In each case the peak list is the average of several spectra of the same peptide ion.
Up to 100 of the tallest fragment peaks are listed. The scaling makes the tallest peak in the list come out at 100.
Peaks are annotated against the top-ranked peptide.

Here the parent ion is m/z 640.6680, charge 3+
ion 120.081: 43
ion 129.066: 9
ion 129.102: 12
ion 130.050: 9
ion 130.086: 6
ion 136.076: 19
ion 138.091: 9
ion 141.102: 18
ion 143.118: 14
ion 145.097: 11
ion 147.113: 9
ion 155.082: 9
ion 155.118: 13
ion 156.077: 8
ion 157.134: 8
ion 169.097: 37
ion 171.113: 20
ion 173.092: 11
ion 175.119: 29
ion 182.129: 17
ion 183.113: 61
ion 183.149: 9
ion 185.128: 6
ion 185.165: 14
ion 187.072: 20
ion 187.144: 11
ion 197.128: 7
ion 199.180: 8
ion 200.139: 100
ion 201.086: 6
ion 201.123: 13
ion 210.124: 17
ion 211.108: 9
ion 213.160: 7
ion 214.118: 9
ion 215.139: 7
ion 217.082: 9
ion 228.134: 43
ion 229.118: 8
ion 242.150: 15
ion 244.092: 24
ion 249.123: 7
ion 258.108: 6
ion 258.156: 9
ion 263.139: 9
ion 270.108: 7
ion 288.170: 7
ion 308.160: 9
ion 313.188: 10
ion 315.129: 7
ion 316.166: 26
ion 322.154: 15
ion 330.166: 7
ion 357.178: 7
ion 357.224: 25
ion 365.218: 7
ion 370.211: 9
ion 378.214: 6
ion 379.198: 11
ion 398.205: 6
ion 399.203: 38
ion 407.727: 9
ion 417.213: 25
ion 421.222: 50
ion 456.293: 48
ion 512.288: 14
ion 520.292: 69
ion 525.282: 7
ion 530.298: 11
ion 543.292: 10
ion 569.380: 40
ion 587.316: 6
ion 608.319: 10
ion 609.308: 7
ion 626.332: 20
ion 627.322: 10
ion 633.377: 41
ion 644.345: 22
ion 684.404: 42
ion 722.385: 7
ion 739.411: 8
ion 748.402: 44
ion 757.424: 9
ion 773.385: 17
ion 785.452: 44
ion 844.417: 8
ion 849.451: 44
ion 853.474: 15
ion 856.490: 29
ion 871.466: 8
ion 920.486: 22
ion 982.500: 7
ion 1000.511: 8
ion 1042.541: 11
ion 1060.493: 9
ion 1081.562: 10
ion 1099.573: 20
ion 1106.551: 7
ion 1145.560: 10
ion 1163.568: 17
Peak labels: y1 175.12; y2 322.15; y3 421.22; y4 520.29; y5 633.38; y6 748.40; y7 849.45; y8 920.49; y10 1106.55; y11 1163.57; b2 228.13; b5 543.29; b6 644.35; b7 757.42; b9 871.47; b10 1000.51; y2-CH4SO 258.16; y3-CH4SO 357.22; y4-CH4SO 456.29; y5-CH4SO 569.38; y6-CH4SO 684.40; y7-CH4SO 785.45; y8-CH4SO 856.49; y10-CH4SO 1042.54; y11-CH4SO 1099.57; y11-H2O 1145.56; b2-H2O 210.12; b3-NH3 308.16; b4-H2O 378.21; b4-NH3 379.20; b6-H2O 626.33; b7-H2O 739.41; b10-H2O 982.50; a2 200.14; internal-PA-CO 141.10; internal-LG-CO 143.12; internal-AT-CO 145.10; internal-AT-H2O 155.08; internal-PA 169.10; internal-LG 171.11; internal-AT 173.09; internal-IV-CO 185.17; internal-GE 187.07; internal-TL-CO 187.14; internal-VP 197.13; internal-EA 201.09; internal-DI-CO 201.12; internal-IV 213.16; internal-TL 215.14; internal-TD 217.08; internal-DI 229.12; internal-GGE 244.09; internal-FT 249.12; internal-GEA 258.11; internal-GGEA 315.13; internal-PAF 316.17; internal-TDI 330.17; internal-LGGE 357.18; internal-PAFT 417.21; internal-PAFTL 530.30; internal-PAFTLG 587.32; F immonium 120.08
Sequence: QVPAFTLGGEATDIVVM[Oxidation]R, probability 99%
PTMs: oxidation on M17

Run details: Origin (species): Escherichia coli. Fragmentation | HCD.